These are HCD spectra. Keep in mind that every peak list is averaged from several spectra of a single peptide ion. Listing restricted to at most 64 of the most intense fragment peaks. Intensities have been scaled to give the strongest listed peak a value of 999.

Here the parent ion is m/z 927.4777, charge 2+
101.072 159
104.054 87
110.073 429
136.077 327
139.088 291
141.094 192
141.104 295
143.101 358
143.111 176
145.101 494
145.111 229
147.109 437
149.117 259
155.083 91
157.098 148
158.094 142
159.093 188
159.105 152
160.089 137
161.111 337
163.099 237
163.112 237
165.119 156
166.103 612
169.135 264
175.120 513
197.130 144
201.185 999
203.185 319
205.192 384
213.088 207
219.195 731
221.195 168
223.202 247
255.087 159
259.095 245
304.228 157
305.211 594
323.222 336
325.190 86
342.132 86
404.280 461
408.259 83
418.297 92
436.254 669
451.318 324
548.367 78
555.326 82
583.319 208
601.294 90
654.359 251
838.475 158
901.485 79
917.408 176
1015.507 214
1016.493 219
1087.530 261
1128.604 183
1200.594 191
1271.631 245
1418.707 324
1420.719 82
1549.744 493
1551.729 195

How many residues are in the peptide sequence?
The peptide has 15 residues.

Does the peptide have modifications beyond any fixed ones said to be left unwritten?
Yes. Modification entry: an iTRAQ 8-plex tag on the N-terminus.

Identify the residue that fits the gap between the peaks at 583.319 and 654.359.
Peak-to-peak difference 71.040; matches alanine (A), residue mass 71.037.

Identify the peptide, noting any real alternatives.
[iTRAQ8plex]-MFALAVNEENAAGGR 0.99

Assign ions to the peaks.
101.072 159 unknown
104.054 87 imm M
110.073 429 unknown
136.077 327 unknown
139.088 291 unknown
141.094 192 unknown
141.104 295 unknown
143.101 358 unknown
143.111 176 unknown
145.101 494 unknown
145.111 229 unknown
147.109 437 unknown
149.117 259 unknown
155.083 91 unknown
157.098 148 unknown
158.094 142 y1-NH3
159.093 188 unknown
159.105 152 unknown
160.089 137 unknown
161.111 337 unknown
163.099 237 unknown
163.112 237 unknown
165.119 156 unknown
166.103 612 unknown
169.135 264 unknown
175.120 513 y1
197.130 144 unknown
201.185 999 unknown
203.185 319 unknown
205.192 384 unknown
213.088 207 unknown
219.195 731 unknown
221.195 168 unknown
223.202 247 unknown
255.087 159 unknown
259.095 245 unknown
304.228 157 unknown
305.211 594 cleaved tag
323.222 336 unknown
325.190 86 unknown
342.132 86 unknown
404.280 461 unknown
408.259 83 a1
418.297 92 unknown
436.254 669 b1
451.318 324 unknown
548.367 78 unknown
555.326 82 a2
583.319 208 b2
601.294 90 unknown
654.359 251 b3
838.475 158 b5
901.485 79 unknown
917.408 176 y9
1015.507 214 unknown
1016.493 219 y10
1087.530 261 y11
1128.604 183 unknown
1200.594 191 y12
1271.631 245 y13
1418.707 324 y14
1420.719 82 unknown
1549.744 493 unknown
1551.729 195 unknown

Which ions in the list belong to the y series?
y1, y9, y10, y11, y12, y13 and y14.